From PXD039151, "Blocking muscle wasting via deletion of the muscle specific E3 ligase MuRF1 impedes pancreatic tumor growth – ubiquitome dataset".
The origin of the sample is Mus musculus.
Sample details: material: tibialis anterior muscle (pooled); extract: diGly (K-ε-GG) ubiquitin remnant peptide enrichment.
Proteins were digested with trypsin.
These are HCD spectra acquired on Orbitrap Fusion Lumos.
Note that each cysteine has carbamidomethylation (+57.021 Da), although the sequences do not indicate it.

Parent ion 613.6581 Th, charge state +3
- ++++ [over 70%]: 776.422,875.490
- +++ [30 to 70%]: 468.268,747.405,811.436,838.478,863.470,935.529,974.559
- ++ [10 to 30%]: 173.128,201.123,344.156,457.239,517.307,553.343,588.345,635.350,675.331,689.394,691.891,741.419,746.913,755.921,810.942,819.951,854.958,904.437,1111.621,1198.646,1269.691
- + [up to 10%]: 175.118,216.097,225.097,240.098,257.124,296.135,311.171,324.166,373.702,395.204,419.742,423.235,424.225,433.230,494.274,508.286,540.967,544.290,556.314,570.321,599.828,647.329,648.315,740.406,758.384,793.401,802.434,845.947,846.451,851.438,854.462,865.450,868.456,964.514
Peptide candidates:
1. K(gg)VAMMTQPPSTPALPR - 90%
Mods: a diglycine remnant of ubiquitin on K1
Formula: C79H135N23O23S2
Calculated monoisotopic mass: 1837.9543 Da
Mass error: -1.0 ppm
Intensity explained: 21%
Bonds covered: 7 of 15
Species: Mus musculus
Measured neutral mass: 1837.952 Da
Order not fixed by the main ion series: K1-M4, T6-Q7, S10-T11, P12-P15
Matched peaks: {"y1": 175.118, "y8++": 419.742, "y9++": 468.268, "b4": 544.290, "y5": 553.343, "b5": 675.331, "y7": 741.419, "y8": 838.478, "b7": 904.437, "y9": 935.529}
Another precursor seems to contribute: LSQQIASHVVSTATQLR, charge 3, m/z 613.67; its peaks: b2 201.123, b4 457.239, y4 517.307, b5 570.321, y5 588.345, y6 689.394, y7 776.422, b8 865.450, y8 875.490, b9 964.514, y9 974.559, y10 1111.621, y11 1198.646, y12 1269.691